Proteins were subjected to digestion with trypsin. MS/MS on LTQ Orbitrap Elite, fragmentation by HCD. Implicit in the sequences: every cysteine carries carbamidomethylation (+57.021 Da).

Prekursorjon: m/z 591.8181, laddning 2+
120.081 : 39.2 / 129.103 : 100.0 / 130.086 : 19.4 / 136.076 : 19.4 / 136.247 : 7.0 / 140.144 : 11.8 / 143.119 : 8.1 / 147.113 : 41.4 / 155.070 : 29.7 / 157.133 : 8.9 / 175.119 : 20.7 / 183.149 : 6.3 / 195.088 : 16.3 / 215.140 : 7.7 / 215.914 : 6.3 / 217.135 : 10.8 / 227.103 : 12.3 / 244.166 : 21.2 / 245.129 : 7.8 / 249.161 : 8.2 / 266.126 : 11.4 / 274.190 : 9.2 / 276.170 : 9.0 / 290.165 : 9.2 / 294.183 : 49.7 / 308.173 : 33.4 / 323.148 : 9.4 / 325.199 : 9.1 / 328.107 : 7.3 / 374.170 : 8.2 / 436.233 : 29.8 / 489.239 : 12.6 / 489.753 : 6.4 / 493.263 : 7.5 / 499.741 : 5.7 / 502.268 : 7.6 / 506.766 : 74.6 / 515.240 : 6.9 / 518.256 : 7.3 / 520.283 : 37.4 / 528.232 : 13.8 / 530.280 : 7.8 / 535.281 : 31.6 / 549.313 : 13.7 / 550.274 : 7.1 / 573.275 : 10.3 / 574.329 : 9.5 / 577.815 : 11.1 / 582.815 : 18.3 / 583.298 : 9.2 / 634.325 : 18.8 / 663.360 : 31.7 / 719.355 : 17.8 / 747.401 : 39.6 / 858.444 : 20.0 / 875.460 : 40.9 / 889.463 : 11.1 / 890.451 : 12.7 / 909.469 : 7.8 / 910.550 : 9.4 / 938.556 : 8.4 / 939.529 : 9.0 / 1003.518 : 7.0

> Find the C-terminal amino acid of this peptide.
Lysine [K].

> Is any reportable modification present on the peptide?
No, nothing to report.

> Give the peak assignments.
{"120.08": "immonium F", "129.10": "y1-H2O", "130.09": "y1-NH3", "143.12": "a2", "147.11": "y1", "195.09": "GH internal", "227.10": "PE internal", "266.13": "HQ internal", "276.17": "y2-H2O", "290.17": "b3-H2O", "294.18": "y2", "308.17": "b3", "323.15": "GHQ internal", "374.17": "PEF internal", "436.23": "b4", "502.27": "y4-H2O", "506.77": "y8(2+)", "520.28": "y4", "535.28": "y9(2+)", "549.31": "b5", "582.82": "prec-H2O(2+)", "583.30": "prec-NH3(2+)", "634.33": "y5", "663.36": "b6", "747.40": "y6", "858.44": "y7-NH3", "875.46": "y7", "889.46": "b8"}

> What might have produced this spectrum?
LGHQINPEFK
Posterior probability: 0.99
Could also be: none found

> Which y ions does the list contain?
y1, y2, y4, y5, y6, y7, y8 and y9.

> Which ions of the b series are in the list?
b3, b4, b5, b6 and b8.